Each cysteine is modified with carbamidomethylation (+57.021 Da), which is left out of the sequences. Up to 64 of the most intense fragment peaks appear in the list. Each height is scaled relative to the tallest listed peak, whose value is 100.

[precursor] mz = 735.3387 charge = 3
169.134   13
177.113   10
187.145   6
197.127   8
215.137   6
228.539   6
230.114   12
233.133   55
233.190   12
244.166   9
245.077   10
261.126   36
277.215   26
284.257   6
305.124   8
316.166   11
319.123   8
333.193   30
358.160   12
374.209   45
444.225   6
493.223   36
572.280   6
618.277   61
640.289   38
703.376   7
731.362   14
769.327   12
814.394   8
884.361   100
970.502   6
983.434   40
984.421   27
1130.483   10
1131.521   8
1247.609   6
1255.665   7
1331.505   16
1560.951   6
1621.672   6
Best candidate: M(ox)IIEDITQNFVDEFCWK (confidence 0.99)
PTMs: oxidation on M1
Formula: C99H146N22O31S2
Error: -1.0 ppm
Share of listed intensity explained: 73%
Backbone bonds with an ion: 11 of 16
From protein: Argininosuccinate synthase (BJF96_g8571, A0A2J8D106)
Protein positions: 60-76
Protein's organism: Verticillium dahliae
Precursor neutral mass: 2202.994 Da
Fragment assignments: 333.193 y2; 493.223 y3; 640.289 y4; 769.327 y5; 884.361 y6; 983.434 y7; 1130.483 y8; 261.126 b2; 374.209 b3; 618.277 b5; 731.362 b6; 316.166 y2-NH3; 197.127 b2-CH4SO; 814.394 b7-H2O; 233.133 a2; 187.145 int. IT-CO; 215.137 int. IT; 230.114 int. TQ; 245.077 int. ED; 358.160 int. IED

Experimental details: The sample was taken from Verticillium dahliae JR2. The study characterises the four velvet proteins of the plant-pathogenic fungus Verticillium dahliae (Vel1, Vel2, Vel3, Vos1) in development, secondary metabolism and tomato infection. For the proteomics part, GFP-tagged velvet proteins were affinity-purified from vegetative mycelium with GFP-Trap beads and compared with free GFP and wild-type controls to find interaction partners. Sample conditions: strain: JR2; material: mycelium; medium: potato dextrose medium; time: 72 h growth; extract: GFP-Trap affinity pull-down. The protease used was trypsin. Recorded on Q Exactive HF. Charge deconvolution was applied to those fragments whose charge was readable.